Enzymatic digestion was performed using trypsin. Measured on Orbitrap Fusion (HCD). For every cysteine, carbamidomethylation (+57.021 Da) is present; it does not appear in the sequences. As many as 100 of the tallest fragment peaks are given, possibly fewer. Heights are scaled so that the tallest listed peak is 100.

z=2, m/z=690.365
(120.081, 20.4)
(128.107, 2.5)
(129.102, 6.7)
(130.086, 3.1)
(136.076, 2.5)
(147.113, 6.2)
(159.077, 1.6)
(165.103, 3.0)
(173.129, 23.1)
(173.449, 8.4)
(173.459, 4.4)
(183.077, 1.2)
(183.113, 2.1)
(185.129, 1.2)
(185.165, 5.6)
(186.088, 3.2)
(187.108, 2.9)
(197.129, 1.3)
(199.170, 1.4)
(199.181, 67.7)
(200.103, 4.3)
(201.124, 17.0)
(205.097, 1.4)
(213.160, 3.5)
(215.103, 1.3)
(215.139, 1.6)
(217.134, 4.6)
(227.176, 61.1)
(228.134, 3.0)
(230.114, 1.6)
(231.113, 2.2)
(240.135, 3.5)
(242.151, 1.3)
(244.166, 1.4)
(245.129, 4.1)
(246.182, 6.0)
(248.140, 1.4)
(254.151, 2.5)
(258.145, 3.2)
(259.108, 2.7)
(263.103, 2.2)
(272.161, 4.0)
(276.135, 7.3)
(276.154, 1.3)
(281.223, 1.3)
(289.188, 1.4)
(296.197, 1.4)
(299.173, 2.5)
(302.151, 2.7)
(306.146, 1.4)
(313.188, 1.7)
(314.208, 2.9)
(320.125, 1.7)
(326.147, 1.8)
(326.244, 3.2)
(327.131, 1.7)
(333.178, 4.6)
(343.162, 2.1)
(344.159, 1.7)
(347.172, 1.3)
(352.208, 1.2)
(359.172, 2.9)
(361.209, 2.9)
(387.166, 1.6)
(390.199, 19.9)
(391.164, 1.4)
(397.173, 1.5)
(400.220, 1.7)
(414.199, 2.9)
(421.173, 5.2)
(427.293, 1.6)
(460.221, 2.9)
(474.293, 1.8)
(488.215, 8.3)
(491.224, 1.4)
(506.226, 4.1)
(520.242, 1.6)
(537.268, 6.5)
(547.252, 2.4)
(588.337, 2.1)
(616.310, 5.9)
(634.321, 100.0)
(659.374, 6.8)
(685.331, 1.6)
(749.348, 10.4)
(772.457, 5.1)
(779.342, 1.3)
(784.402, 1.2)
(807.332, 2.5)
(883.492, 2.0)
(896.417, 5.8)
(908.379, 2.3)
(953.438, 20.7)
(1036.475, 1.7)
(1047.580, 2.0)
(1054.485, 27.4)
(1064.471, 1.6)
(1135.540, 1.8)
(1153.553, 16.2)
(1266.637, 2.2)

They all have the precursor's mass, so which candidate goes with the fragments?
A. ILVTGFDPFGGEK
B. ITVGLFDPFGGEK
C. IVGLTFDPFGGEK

Option A. Ion matches (b and y): 15 for A, 11 for B and 10 for C.

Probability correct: 99%
Ions assigned: y1 at 147.113; y2 at 276.154; y3 at 333.178; y4 at 390.199; y5 at 537.268; y6 at 634.321; y7 at 749.348; y8 at 896.417; y9 at 953.438; y10 at 1054.485; y11 at 1153.553; y12 at 1266.637; b2 at 227.176; b3 at 326.244; b4 at 427.293; y1-H2O at 129.102; y1-NH3 at 130.086; y2-H2O at 258.145; y5-NH3 at 520.242; y6-H2O at 616.310; y10-H2O at 1036.475; y11-H2O at 1135.540; a2 at 199.181; int TG at 159.077; int LV-CO at 185.165; int GF at 205.097; int LV at 213.160; int PF-CO at 217.134; int PF at 245.129; int FD at 263.103; int LVT-H2O at 296.197; int PFG at 302.151; int TGF at 306.146; int LVT at 314.208; int GFD at 320.125; int PFGG at 359.172; int FGGE at 391.164; int TGFD at 421.173; int PFGGE at 488.215; imm(F) at 120.081
Probable second peptide in the scan: SLAQFQNTQFQIANLDVK/3 at m/z 689.03, with b2 at 201.124; y2 at 246.182; b3 at 272.161; y3 at 361.209; b4 at 400.220; y4 at 474.293; y5 at 588.337; y6 at 659.374; y7 at 772.457; y9 at 1047.580